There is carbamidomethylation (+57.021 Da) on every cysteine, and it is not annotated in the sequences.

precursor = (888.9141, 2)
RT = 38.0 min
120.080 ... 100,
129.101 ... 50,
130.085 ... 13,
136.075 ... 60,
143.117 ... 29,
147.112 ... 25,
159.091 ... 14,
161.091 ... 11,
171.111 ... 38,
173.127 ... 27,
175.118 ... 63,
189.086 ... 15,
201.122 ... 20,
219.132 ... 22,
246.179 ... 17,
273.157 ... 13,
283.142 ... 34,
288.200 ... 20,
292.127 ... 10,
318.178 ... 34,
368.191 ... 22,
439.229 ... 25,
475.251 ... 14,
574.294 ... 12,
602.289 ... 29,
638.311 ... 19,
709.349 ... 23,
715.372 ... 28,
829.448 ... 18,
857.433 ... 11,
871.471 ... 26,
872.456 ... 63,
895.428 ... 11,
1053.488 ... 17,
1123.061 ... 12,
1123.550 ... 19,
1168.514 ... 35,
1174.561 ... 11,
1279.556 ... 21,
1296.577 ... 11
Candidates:
1. AVFYQN[Deamidated]GTWAYNDVK (confidence 99%)
Chemical formula: C83H113N19O25 | Cleavages seen: 11 of 14
Peak annotations: 120.080 is immonium F; 129.101 is y1-H2O; 130.085 is y1-NH3; 136.075 is immonium Y; 143.117 is a2; 147.112 is y1; 159.091 is immonium W; 171.111 is b2; 246.179 is y2; 292.127 is internal-YQ; 318.178 is b3; 475.251 is y4; 638.311 is y5; 709.349 is y6; 895.428 is y7; 1053.488 is y9; 1168.514 is y10; 1279.556 is y11-NH3; 1296.577 is y11

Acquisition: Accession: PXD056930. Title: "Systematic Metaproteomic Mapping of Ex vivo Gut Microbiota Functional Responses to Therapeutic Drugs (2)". Experimental condition: organism: human gut metagenome; material: feces (ex vivo cultured gut microbiota). The digestion used trypsin. Fragment spectra were generated by HCD and measured on Orbitrap Exploris 480.